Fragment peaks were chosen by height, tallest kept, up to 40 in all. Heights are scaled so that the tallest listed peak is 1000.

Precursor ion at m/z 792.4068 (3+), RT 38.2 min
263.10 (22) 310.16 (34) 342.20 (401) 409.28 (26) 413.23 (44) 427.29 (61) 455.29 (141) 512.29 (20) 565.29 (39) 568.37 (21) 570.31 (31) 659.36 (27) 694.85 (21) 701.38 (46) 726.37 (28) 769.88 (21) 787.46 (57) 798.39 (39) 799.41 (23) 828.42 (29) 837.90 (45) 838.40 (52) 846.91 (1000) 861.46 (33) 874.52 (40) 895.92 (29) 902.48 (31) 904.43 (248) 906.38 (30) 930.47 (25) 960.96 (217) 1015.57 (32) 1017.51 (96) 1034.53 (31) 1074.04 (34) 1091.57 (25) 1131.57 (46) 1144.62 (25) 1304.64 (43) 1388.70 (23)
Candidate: IDLLLDPGSFC(+57.02)ELDKFVTHR
Reliability: 99%
Other candidates: n/a
Elemental formula: C107H167N27O32S
Monoisotopic mass: 2374.1991 Da
Precursor mass error: -0.2 ppm
Share of listed intensity explained: 85%
Precursor neutral mass: 2374.199 Da
Order taken from the database: T18-R20
Fragment annotation: {"413.23": "y3", "512.29": "y4", "659.36": "y5", "787.46": "y6", "902.48": "y7", "1015.57": "y8", "1144.62": "y9", "1304.64": "y10", "726.37": "y11^2", "769.88": "y12^2", "798.39": "y13^2", "846.91": "y14^2", "904.43": "y15^2", "960.96": "y16^2", "1017.51": "y17^2", "1074.04": "y18^2", "1131.57": "y19^2", "342.20": "b3", "455.29": "b4", "568.37": "b5", "837.90": "y14-H2O^2", "838.40": "y14-NH3^2", "895.92": "y15-NH3^2", "427.29": "a4"}

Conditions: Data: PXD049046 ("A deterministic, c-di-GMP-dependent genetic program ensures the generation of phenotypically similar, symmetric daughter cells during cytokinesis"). Origin (species): Myxococcus xanthus. The study asks how the diguanylate cyclase DmxA is recruited to the cell division site in Myxococcus xanthus and how its cytokinesis-timed c-di-GMP burst yields phenotypically similar daughter cells. Proximity labelling with miniTurbo-tagged baits (DmxA, FtsK) versus an sfGFP-miniTurbo control was used in cephalexin-treated cells to find divisome partners. Sample conditions: material: cells; treatment: biotin 100 µM and cephalexin 35 µg/ml; time: 4 h; medium: 1% CTT liquid medium; extract: streptavidin enrichment of biotinylated proteins, on-bead tryptic digest. Cleavage enzyme: trypsin. MS instrument: Orbitrap Exploris 480 | fragmentation: HCD.